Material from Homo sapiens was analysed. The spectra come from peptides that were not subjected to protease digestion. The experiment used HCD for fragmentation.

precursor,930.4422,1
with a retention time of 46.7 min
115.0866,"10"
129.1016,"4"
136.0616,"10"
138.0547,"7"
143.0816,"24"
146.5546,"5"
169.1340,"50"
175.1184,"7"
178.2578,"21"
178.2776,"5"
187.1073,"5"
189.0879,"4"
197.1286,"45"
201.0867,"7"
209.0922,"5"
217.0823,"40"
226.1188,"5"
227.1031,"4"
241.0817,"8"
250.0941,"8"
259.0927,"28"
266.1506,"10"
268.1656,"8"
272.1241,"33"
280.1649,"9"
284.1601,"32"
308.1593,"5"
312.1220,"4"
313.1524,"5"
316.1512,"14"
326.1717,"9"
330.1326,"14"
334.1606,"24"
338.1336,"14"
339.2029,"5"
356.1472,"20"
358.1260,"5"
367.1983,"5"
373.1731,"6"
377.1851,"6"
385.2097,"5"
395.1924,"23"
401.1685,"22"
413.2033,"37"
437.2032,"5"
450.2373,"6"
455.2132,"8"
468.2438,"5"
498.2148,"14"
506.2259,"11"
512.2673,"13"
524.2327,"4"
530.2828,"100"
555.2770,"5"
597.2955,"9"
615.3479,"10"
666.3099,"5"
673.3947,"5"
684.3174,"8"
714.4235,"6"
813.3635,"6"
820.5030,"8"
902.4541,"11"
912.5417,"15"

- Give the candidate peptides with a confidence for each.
  AAEEPVSEV (almost certain)

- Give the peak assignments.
  y5 530.28; internal EPVS 413.20; b3 272.12; internal PVS 284.16; y3 334.16; b2 143.08; b4 401.17; internal EEP 356.15; b5 498.21; y3-H2O 316.15; internal AEE 330.13; internal EEP-H2O 338.13; y5-H2O 512.27; internal PVS-H2O 266.15; a2 115.09; internal EPV 326.17; b7 684.32; internal EEPV 455.21; a4 373.17; b8 813.36; internal EPV-H2O 308.16; b7-H2O 666.31; internal AEE-H2O 312.12